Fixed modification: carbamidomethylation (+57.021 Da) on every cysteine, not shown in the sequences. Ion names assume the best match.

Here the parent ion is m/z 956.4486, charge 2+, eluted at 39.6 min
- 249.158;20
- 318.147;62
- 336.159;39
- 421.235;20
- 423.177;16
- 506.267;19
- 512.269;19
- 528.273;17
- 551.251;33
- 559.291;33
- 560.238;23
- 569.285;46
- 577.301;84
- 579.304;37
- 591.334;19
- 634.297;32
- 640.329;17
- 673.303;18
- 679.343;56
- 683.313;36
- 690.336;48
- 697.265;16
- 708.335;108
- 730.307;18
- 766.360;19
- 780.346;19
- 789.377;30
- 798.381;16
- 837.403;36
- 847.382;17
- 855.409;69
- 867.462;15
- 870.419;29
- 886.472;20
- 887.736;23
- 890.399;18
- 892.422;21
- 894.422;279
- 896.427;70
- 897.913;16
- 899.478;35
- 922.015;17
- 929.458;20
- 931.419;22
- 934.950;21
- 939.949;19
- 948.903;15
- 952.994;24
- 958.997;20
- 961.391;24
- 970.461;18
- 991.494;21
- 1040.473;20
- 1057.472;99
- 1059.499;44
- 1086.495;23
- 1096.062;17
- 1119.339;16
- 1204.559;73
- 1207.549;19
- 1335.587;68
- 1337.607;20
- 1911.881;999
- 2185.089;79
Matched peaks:
512.269	y4+
569.285	y5+
894.422	y8+
1057.472	y9+
1204.559	y10+
1335.587	y11+
870.419	y14++
336.159	b3+
577.301	b5+
708.335	b6+
855.409	b7+
780.346	y7-NH3+
1040.473	y9-NH3+
318.147	b3-H2O+
559.291	b5-H2O+
690.336	b6-H2O+
837.403	b7-H2O+
1911.881	parent+
Best hit: ATYLQMFYPNNGPHMK (secure, 99%)
Monoisotopic mass: 1910.8808 Da | Mass error: +1.0 ppm | Explained intensity: 65% | Bonds covered: 8 of 15 | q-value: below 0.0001 | Protein: RagB/SusD domain protein (Fjoh_3126, A5FF76)

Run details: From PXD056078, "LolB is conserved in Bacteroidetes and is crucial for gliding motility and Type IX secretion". The sample under study is from Flavobacterium johnsoniae. enzyme=trypsin. Data were collected on timsTOF Pro.